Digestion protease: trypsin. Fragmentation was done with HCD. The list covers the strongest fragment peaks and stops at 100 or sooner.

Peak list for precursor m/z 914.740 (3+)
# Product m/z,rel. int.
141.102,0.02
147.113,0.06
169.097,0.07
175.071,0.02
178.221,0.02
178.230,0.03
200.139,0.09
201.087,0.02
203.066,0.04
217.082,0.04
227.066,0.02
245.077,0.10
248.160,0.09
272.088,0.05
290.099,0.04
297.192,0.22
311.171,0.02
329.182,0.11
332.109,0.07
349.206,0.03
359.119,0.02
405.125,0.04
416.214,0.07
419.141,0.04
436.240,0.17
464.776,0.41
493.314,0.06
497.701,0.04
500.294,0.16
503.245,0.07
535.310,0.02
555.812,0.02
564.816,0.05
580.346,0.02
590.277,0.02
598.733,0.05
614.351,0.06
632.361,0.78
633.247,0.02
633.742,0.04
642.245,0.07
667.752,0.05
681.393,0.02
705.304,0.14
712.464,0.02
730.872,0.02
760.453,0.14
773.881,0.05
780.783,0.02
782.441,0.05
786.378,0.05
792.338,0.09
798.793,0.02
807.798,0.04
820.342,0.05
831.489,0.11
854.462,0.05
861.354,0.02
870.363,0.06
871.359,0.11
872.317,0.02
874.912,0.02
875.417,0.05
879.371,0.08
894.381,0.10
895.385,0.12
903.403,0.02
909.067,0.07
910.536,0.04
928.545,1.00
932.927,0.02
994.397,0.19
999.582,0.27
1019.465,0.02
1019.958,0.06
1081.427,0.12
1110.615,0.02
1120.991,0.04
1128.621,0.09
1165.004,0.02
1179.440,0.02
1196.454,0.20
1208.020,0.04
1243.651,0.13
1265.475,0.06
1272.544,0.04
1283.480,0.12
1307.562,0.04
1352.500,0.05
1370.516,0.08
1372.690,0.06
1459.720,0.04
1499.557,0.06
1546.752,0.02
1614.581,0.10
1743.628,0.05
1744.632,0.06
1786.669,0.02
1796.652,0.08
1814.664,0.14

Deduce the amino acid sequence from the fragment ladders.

In neutral form, the 3+ precursor at m/z 914.740 has a mass of 2741.198 Da.

Reading from the C-terminal end, the y series starts at water plus a proton (19.018):
y1 147.113: +128.095 = K
y2 248.160: +101.047 = T
y3 349.206: +101.046 = T
y4 436.240: +87.034 = S
y5 535.310: +99.070 = V
y6 632.361: +97.051 = P
y7 760.453: +128.092 = K
y8 831.489: +71.036 = A
y9 928.545: +97.056 = P
y10 999.582: +71.037 = A
y11 1128.621: +129.039 = E
y12 1243.651: +115.030 = D
y13 1372.690: +129.039 = E
y14 1459.720: +87.030 = S
y15 1546.752: +87.032 = S
From the last y ion to the whole peptide (MH+): 1195.45 = a stretch that the mass alone does not identify

b series, N-terminal residue first, counted from a proton (1.007):
b2 200.139: +199.132 = perhaps A + K (order unknown)
b3 329.182: +129.043 = E
b4 416.214: +87.032 = S
b5 503.245: +87.031 = S
b6 590.277: +87.032 = S
b7 705.304: +115.027 = D
b8 792.338: +87.034 = S
b9 879.371: +87.033 = S
b10 994.397: +115.026 = D
b11 1081.427: +87.030 = S
b12 1196.454: +115.027 = D
b13 1283.480: +87.026 = S
b14 1370.516: +87.036 = S
b15 1499.557: +129.041 = E
b16 1614.581: +115.024 = D
b17 1743.628: +129.047 = E
b18 1814.664: +71.036 = A

These steps get as far as (199.132 Da)ESSSDSSDSDSSEDEAPAKPVSTTK, leaving the gaps open.

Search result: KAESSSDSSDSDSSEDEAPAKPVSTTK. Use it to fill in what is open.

199.132 Da is KA, whose residues add up to 199.132.
The peptide's calculated mass is 2741.200 Da.

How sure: almost certain, 99%
Fragment matches:
m/z 141.102: int(AP-CO)
m/z 147.113: y1
m/z 169.097: int(AP)
m/z 175.071: int(SS)
m/z 200.139: b2
m/z 201.087: int(AE)
m/z 203.066: int(SD)
m/z 217.082: int(ES)
m/z 227.066: int(ED-H2O)
m/z 245.077: int(ED)
m/z 248.160: y2
m/z 272.088: int(SSD-H2O)
m/z 290.099: int(SSD)
m/z 297.192: int(PAK)
m/z 311.171: b3-H2O
m/z 329.182: b3
m/z 332.109: int(SED)
m/z 349.206: y3
m/z 405.125: int(DSSD)
m/z 416.214: b4
m/z 419.141: int(DSSE)
m/z 436.240: y4
m/z 464.776: y9 2+
m/z 493.314: int(PAKPV)
m/z 497.701: b10 2+
m/z 500.294: y10 2+
m/z 503.245: b5
m/z 535.310: y5
m/z 555.812: y11-H2O 2+
m/z 564.816: y11 2+
m/z 580.346: int(PAKPVS)
m/z 590.277: b6
m/z 598.733: b12 2+
m/z 614.351: y6-H2O
m/z 632.361: y6
m/z 633.247: b13-H2O 2+
m/z 642.245: b13 2+
m/z 705.304: b7
m/z 760.453: y7
m/z 773.881: y15 2+
m/z 792.338: b8
m/z 798.793: b16-H2O 2+
m/z 807.798: b16 2+
m/z 831.489: y8
m/z 861.354: b9-H2O
m/z 872.317: b17 2+
m/z 874.912: y17 2+
m/z 879.371: b9
m/z 909.067: precursor-NH3 3+
m/z 910.536: y9-H2O
m/z 928.545: y9
m/z 994.397: b10
m/z 999.582: y10
m/z 1019.465: y20 2+
m/z 1019.958: y20 2+ isotope
m/z 1081.427: b11
m/z 1110.615: y11-H2O
m/z 1128.621: y11
m/z 1196.454: b12
m/z 1243.651: y12
m/z 1265.475: b13-H2O
m/z 1283.480: b13
m/z 1307.562: y26 2+
m/z 1352.500: b14-H2O
m/z 1370.516: b14
m/z 1372.690: y13
m/z 1459.720: y14
m/z 1499.557: b15
m/z 1546.752: y15
m/z 1614.581: b16
m/z 1743.628: b17
m/z 1744.632: b17 isotope
m/z 1786.669: a18
m/z 1796.652: b18-H2O
m/z 1814.664: b18